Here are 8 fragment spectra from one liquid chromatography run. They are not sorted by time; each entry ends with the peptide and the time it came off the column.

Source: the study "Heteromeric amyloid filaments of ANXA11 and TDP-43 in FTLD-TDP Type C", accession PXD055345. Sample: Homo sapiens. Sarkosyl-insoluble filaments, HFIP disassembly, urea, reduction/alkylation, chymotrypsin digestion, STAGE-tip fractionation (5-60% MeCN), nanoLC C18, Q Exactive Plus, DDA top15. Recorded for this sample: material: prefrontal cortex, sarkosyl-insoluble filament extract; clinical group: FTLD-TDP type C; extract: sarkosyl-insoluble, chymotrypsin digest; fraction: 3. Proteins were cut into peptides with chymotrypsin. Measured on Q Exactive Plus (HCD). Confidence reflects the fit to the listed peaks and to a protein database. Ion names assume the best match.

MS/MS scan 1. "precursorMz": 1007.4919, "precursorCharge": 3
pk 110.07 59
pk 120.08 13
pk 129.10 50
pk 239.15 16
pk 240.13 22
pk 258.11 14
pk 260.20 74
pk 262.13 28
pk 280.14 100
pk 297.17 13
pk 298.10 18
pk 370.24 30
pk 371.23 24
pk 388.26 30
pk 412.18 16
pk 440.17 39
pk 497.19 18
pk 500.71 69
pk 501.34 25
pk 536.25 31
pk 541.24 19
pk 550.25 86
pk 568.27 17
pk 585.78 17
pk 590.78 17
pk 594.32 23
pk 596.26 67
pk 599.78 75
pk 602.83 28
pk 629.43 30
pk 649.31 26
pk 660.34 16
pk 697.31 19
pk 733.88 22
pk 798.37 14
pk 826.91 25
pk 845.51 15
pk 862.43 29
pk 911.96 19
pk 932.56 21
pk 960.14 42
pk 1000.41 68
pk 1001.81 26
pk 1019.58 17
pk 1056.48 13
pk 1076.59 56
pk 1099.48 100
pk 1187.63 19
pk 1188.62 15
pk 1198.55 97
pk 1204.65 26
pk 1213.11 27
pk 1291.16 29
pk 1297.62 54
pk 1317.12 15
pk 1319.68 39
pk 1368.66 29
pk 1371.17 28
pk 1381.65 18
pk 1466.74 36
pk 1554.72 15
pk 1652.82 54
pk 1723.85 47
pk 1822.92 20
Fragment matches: 260.20 y_2, 388.26 y_3, 501.34 y_4, 629.43 y_5, 845.51 y_7, 1019.58 y_9, 1076.59 y_10, 1204.65 y_11, 602.83 y_11^2, 1319.68 y_12, 660.34 y_12^2, 1466.74 y_13, 733.88 y_13^2, 1652.82 y_15, 826.91 y_15^2, 1723.85 y_16, 862.43 y_16^2, 1822.92 y_17, 911.96 y_17^2, 1213.11 y_23^2, 1291.16 y_25^2, 1371.17 y_26^2, 280.14 b_3, 440.17 b_4, 497.19 b_5, 596.26 b_6, 697.31 b_7, 1000.41 b_10, 500.71 b_10^2, 1099.48 b_11, 550.25 b_11^2, 1198.55 b_12, 599.78 b_12^2, 1297.62 b_13, 649.31 b_13^2, 1368.66 b_14, 1554.72 b_16, 1317.12 b_26^2, 370.24 y_3-H2O, 371.23 y_3-NH3, 1187.63 y_11-NH3, 594.32 y_11-NH3^2, 262.13 b_3-H2O, 541.24 b_11-H2O^2, 590.78 b_12-H2O^2, 412.18 a_4, 568.27 a_6, 1001.81 parent-NH3^3, 258.11 internal-AGE, 298.10 internal-HC[+57.0215], 110.07 Imm-H, 120.08 Imm-F
Peptide call: AAHC[+57.0215]GVTTSDVVVAGEFDQGSSSEKIQKL
Conf.: confident
Close rivals: none close
RT (min): 74.6

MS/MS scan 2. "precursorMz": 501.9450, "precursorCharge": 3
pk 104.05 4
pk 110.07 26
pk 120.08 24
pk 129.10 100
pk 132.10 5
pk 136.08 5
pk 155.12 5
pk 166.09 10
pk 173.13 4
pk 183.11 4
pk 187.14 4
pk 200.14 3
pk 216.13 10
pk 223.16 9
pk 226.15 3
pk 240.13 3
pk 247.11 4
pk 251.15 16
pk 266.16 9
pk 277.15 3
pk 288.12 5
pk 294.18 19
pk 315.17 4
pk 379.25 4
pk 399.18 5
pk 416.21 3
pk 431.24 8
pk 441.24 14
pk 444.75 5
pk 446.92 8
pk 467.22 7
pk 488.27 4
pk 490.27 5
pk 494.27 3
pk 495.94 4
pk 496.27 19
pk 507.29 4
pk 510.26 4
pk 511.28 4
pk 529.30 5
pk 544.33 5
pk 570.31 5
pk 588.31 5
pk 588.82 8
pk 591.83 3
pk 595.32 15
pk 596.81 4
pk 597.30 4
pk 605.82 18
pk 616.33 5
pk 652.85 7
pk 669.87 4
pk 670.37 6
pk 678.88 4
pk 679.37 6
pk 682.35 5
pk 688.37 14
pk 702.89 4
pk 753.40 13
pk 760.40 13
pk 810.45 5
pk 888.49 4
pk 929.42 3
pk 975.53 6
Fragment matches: 166.09 y_1, 294.18 y_2, 431.24 y_3, 544.33 y_4, 760.40 y_6, 888.49 y_7, 444.75 y_7^2, 975.53 y_8, 488.27 y_8^2, 652.85 y_11^2, 688.37 y_12^2, 200.14 b_2, 315.17 b_3, 416.21 b_4, 529.30 b_5, 616.33 b_6, 605.82 b_11^2, 669.87 b_12^2, 277.15 y_2-NH3, 183.11 b_2-NH3, 399.18 b_4-NH3, 511.28 b_5-H2O, 495.94 parent-H2O^3, 496.27 parent-NH3^3, 216.13 internal-SK, 223.16 internal-LH-CO, 251.15 internal-LH, 266.16 internal-HK, 288.12 internal-ADT, 379.25 internal-LHK, 467.22 internal-SELH, 110.07 Imm-H, 120.08 Imm-F, 670.37 b_12^2 iso1
Peptide call: KADTISKSELHKF
Conf.: confident
Close rivals: none close
RT (min): 28.8

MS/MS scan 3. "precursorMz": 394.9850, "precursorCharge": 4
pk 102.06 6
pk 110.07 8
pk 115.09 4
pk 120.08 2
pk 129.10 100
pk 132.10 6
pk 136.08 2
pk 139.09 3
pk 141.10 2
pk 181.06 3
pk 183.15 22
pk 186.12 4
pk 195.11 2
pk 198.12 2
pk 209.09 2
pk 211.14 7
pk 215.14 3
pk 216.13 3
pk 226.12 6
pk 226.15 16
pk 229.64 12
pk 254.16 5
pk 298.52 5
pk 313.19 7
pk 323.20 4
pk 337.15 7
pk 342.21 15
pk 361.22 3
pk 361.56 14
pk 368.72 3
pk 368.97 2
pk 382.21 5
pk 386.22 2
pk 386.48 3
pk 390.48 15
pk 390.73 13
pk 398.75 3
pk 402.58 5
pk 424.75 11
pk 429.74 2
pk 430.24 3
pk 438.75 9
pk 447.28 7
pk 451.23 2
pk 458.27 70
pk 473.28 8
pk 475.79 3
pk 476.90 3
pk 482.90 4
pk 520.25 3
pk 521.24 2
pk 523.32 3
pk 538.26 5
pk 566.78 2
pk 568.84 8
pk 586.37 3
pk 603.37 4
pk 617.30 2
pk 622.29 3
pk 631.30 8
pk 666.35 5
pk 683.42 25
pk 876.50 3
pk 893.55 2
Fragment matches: 361.22 y_3, 458.27 y_4, 229.64 y_4^2, 586.37 y_5, 683.42 y_6, 342.21 y_6^2, 398.75 y_7^2, 893.55 y_8, 447.28 y_8^2, 298.52 y_8^3, 603.37 y_11^2, 402.58 y_11^3, 451.23 b_4-H2O, 226.12 b_4-H2O^2, 538.26 b_5-H2O, 666.35 b_6-H2O, 382.21 b_7-H2O^2, 876.50 b_8-H2O, 438.75 b_8-H2O^2, 102.06 a_1, 390.48 parent-H2O^4, 183.15 internal-PI-CO, 198.12 internal-SK-H2O, 211.14 internal-PI, 216.13 internal-SK, 226.15 internal-KP, 254.16 internal-PR, 313.19 internal-KPS, 523.32 internal-PSKPI, 390.73 parent-H2O^4 iso1
Peptide call: ENKPSKPIPKPRVS
Conf.: confident
Close rivals: none close
RT (min): 15.2

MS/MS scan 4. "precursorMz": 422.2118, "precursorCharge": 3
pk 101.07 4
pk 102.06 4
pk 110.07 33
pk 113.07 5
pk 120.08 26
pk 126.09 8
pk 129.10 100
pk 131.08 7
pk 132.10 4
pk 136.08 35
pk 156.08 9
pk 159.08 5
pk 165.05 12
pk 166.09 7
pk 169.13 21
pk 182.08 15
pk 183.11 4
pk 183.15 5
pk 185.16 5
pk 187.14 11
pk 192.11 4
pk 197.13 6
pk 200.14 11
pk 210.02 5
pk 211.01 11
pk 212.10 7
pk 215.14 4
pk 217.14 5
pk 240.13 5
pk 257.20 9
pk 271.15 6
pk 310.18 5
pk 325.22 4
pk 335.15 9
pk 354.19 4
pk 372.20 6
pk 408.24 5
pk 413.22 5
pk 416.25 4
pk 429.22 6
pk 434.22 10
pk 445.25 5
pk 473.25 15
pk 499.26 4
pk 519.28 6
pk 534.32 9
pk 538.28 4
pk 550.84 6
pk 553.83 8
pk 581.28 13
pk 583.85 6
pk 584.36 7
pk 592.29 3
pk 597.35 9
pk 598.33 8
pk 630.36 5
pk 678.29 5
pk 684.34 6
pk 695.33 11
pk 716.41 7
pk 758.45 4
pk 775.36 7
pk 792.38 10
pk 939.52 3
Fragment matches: 335.15 y_2, 434.22 y_3, 581.28 y_4, 695.33 y_5, 792.38 y_6, 271.15 b_2, 372.20 b_3, 473.25 b_4, 684.34 b_6, 775.36 y_6-NH3, 354.19 b_3-H2O, 445.25 a_4, 120.08 Imm-F
Peptide call: RNTTPNFVRC[+57.0215]
Conf.: confident
Close rivals: none close
RT (min): 29.4

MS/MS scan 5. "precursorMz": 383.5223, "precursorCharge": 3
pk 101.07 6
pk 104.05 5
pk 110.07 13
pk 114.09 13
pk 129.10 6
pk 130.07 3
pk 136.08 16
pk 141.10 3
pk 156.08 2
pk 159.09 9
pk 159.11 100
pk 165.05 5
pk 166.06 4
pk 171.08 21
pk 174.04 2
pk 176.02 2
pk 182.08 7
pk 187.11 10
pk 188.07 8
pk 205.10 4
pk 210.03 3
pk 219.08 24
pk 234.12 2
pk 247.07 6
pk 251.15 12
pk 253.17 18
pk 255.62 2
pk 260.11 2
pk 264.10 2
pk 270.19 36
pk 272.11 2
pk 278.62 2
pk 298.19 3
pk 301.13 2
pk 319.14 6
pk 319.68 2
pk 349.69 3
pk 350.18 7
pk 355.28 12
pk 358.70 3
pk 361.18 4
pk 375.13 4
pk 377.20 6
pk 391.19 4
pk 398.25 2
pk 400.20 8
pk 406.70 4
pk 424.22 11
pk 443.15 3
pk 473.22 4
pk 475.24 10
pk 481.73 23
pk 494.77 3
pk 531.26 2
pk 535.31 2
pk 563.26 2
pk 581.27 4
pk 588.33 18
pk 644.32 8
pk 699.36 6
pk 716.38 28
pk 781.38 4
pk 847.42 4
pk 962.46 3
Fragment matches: 182.08 y_1, 319.14 y_2, 475.24 y_3, 588.33 y_4, 716.38 y_5, 358.70 y_5^2, 847.42 y_6, 424.22 y_6^2, 962.46 y_7, 481.73 y_7^2, 531.26 y_8^2, 187.11 b_2, 301.13 y_2-H2O, 699.36 y_5-NH3, 350.18 y_5-NH3^2, 473.22 y_7-NH3^2, 159.11 a_2, 219.08 internal-DM-CO, 247.07 internal-DM, 260.11 internal-MQ, 270.19 internal-LR, 375.13 internal-DMQ, 398.25 internal-QLR, 535.31 internal-QLRH, 101.07 Imm-Q, 104.05 Imm-M, 110.07 Imm-H, 136.08 Imm-Y
Peptide call: SVDMQLRHY
Conf.: confident
Close rivals: none close
RT (min): 40.8

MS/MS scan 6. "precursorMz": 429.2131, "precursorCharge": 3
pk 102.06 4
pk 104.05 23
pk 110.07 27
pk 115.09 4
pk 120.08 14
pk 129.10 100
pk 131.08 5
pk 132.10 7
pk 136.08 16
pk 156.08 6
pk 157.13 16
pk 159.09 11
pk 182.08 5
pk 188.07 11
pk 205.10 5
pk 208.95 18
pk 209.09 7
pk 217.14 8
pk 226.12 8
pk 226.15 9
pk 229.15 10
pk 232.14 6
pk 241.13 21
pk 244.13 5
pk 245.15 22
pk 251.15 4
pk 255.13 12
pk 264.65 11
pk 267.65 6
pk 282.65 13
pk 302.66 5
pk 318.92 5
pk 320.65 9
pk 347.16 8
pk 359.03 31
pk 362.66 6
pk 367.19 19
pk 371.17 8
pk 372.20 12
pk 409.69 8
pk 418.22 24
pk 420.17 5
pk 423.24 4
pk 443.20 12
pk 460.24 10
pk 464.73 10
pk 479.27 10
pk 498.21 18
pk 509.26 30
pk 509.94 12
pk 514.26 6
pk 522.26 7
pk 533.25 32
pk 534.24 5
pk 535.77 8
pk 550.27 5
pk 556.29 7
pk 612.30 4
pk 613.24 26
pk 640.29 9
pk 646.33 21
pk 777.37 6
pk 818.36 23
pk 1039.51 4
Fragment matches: 205.10 y_1, 418.22 y_3, 533.25 y_4, 646.33 y_5, 777.37 y_6, 535.77 y_8^2, 372.20 b_3, 509.26 b_4, 255.13 b_4^2, 640.29 b_5, 320.65 b_5^2, 104.05 Imm-M, 110.07 Imm-H, 159.09 Imm-W
Peptide call: SQRHMIDGRW
Conf.: confident
Close rivals: none close
RT (min): 32.8

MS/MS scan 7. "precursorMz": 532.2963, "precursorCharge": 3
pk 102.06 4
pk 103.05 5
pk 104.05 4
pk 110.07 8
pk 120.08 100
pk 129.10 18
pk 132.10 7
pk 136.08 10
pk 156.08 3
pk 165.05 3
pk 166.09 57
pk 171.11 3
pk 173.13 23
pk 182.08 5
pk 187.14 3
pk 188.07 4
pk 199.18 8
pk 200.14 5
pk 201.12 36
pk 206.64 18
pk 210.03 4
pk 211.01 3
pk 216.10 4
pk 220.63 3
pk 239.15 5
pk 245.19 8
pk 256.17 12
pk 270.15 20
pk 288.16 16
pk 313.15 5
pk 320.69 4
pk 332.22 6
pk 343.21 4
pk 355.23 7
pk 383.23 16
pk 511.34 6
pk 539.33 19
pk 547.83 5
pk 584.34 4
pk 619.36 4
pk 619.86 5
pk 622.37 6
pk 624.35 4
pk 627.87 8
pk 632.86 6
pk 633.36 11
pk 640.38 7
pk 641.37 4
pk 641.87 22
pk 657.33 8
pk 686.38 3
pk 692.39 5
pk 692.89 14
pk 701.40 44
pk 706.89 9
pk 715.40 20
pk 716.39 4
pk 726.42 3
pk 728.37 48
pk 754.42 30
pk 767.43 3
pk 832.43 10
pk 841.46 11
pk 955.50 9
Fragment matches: 166.09 y_1, 313.15 y_2, 657.33 y_5, 728.37 y_6, 841.46 y_7, 955.50 y_8, 343.21 b_3, 220.63 b_4^2, 539.33 b_5, 640.38 b_6, 320.69 b_6^2, 754.42 b_7, 547.83 b_10^2, 641.87 b_12^2, 715.40 b_13^2, 239.15 b_2-NH3, 120.08 b_2-NH3^2, 622.37 b_6-H2O, 632.86 b_12-H2O^2, 633.36 b_12-NH3^2, 706.89 b_13-NH3^2, 511.34 a_5, 726.42 a_7, 173.13 internal-VT-CO, 201.12 internal-VT, 216.10 internal-TN
Peptide call: VRSPVTNIARTSFF
Conf.: confident
Close rivals: none close
RT (min): 84.1

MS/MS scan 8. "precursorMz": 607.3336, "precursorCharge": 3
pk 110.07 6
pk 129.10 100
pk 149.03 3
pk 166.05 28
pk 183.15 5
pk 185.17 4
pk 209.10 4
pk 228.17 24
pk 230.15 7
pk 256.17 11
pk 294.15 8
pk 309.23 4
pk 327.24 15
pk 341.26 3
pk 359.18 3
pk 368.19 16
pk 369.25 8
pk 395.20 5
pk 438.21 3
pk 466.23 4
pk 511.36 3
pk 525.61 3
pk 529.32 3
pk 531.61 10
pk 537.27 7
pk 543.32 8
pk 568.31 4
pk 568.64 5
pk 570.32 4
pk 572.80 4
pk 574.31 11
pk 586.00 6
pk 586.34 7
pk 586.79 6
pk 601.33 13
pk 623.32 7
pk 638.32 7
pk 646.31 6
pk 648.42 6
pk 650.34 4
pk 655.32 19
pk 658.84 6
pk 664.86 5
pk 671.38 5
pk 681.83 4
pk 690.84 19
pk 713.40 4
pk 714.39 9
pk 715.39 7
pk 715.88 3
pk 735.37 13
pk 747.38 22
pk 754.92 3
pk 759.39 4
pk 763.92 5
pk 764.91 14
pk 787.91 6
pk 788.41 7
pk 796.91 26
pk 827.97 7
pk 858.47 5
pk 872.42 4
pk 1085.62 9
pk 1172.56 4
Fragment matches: 166.05 y_1, 294.15 y_2, 395.20 y_3, 466.23 y_4, 537.27 y_5, 638.32 y_6, 735.37 y_7, 368.19 y_7^2, 872.42 y_8, 1172.56 y_11, 586.79 y_11^2, 655.32 y_12^2, 690.84 y_13^2, 747.38 y_14^2, 796.91 y_15^2, 531.61 y_15^3, 574.31 y_16^3, 228.17 b_2, 327.24 b_3, 511.36 b_5, 648.42 b_6, 1085.62 b_10, 543.32 b_10^2, 713.40 b_14^2, 763.92 b_15^2, 827.97 b_16^2, 230.15 y_2-CH4SO, 671.38 y_7-CH4SO, 359.18 y_7-H2O^2, 623.32 y_12-CH4SO^2, 646.31 y_12-H2O^2, 658.84 y_13-CH4SO^2, 681.83 y_13-H2O^2, 715.39 y_14-CH4SO^2, 764.91 y_15-CH4SO^2, 787.91 y_15-H2O^2, 788.41 y_15-NH3^2, 309.23 b_3-H2O, 754.92 b_15-H2O^2, 586.00 parent-CH4SO^3, 601.33 parent-H2O^3, 209.10 internal-AH, 341.26 internal-KVI, 438.21 internal-HGKD, 570.32 internal-PTAATK, 110.07 Imm-H, 586.34 parent-CH4SO^3 iso1
Peptide call: VKVIAHGKDHPTAATKM[+15.9949]
Conf.: confident
Close rivals: none close
RT (min): 12.2